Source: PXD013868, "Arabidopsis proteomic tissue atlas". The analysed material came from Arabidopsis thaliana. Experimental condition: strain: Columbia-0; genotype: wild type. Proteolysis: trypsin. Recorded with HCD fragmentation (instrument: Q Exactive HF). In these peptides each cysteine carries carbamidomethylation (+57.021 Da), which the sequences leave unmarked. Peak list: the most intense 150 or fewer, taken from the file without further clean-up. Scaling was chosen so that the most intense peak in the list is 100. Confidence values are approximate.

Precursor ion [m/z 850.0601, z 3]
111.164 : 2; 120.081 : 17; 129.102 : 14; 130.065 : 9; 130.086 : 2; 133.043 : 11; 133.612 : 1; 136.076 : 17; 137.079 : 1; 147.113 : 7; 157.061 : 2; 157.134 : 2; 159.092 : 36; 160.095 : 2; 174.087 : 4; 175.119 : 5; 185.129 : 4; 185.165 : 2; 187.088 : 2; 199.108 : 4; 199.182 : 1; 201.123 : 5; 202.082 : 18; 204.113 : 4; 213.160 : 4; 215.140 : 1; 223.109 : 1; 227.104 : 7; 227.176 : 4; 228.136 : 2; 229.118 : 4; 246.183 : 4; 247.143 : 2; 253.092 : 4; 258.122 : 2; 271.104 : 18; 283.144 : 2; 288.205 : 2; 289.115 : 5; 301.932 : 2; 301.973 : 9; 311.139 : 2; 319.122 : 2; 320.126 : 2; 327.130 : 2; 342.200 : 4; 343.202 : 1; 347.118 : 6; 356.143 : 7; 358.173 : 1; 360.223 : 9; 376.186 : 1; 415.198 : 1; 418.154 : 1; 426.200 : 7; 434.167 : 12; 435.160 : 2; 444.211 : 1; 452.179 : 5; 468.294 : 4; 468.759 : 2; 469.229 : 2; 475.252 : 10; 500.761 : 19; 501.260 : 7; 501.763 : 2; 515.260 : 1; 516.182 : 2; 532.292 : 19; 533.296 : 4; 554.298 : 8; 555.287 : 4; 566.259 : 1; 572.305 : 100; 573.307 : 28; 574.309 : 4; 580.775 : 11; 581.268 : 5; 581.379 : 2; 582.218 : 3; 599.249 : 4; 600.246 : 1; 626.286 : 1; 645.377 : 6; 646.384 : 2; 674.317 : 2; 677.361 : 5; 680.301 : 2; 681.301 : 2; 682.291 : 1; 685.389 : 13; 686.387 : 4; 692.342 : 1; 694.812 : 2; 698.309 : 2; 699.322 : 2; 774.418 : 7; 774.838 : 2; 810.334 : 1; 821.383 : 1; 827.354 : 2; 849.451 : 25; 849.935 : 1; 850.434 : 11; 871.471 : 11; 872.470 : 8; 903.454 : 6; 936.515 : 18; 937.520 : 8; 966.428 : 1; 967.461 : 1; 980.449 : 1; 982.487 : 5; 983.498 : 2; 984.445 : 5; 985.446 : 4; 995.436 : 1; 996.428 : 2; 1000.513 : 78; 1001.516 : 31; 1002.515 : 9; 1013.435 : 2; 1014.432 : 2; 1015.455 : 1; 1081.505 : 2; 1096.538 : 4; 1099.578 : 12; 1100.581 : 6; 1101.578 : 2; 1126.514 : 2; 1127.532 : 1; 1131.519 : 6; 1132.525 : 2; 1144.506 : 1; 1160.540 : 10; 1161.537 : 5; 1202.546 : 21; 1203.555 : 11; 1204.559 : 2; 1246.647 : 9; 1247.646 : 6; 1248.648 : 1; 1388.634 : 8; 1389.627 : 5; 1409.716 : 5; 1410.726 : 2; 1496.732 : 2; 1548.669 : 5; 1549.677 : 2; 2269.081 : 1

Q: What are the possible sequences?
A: KVYGGDGGSYFAWCPEELPM(ox)LR
Conf.: confident, 99%

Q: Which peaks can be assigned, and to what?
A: immonium F 120.081, immonium C(cam) 133.043, immonium Y 136.076, immonium Y iso1 137.079, immonium W 159.092, immonium W iso1 160.095, y(1) 175.119, int(GGS) 202.082, y(2) 288.205, int(PEE) 356.143, int(AWC) 418.154, y(4)-CH4SO 468.294, y(8)-CH4SO^2 468.759, int(PEEL) 469.229, y(8)^2 500.761, y(8)^2 iso1 501.260, y(8)^2 iso2 501.763, y(4)-NH3 515.260, y(4) 532.292, y(4) iso1 533.296, b(11)^2 566.259, y(9)^2 580.775, y(5)-CH4SO 581.379, y(5) 645.377, y(5) iso1 646.384, b(13)^2 694.812, y(6) 774.418, b(14)^2 774.838, b(9) 821.383, y(7) 903.454, y(8)-CH4SO 936.515, y(8)-CH4SO iso1 937.520, b(10)-H2O 966.428, y(8)-H2O 982.487, y(8)-H2O iso1 983.498, b(10) 984.445, b(10) iso1 985.446, y(8) 1000.513, y(8) iso1 1001.516, y(8) iso2 1002.515, y(17)-H2O^2 1013.435, b(11) 1131.519, b(11) iso1 1132.525, y(9) 1160.540, y(9) iso1 1161.537, b(12) 1202.546, b(12) iso1 1203.555, b(12) iso2 1204.559, b(13) 1388.634, b(13) iso1 1389.627, b(14) 1548.669, b(14) iso1 1549.677

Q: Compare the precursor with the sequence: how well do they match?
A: The mass error is +0.9 ppm, as the calculated m/z is 850.0594.

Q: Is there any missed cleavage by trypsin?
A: The chain stayed uncut after K1, which makes 1.

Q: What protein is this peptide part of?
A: Cupin type-1 domain-containing protein (At2g28680, A0A178VNT7), residues 12 to 33; it is shared, with other genes numbering 2.